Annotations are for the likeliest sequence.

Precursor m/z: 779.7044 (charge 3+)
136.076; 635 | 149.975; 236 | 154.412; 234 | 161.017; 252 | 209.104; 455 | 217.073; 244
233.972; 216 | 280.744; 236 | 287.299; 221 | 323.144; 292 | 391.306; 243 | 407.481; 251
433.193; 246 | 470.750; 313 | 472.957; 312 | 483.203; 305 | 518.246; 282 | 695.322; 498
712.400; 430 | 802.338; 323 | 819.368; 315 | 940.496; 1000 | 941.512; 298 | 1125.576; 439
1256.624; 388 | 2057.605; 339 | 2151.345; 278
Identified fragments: y6 at 712.400, y8 at 940.496, y8^2 at 470.750, y10 at 1125.576, y11 at 1256.624, b6 at 819.368, b6-NH3 at 802.338, b7-NH3^2 at 483.203, int(PMGF) at 433.193, int(PMGFYV) at 695.322, imm(Y) at 136.076
Ranked matches: {"QM(+15.99)QRQMYVMNAPMGFYVVK": "55%", "QMQRQM(+15.99)YVMNAPMGFYVVK": "35%"}
The fragments leave the site open.
Neutral mass: 2336.091 Da

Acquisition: The protein sample was treated with trypsin for digestion. Instrument = Orbitrap Exploris 480; fragmentation = HCD.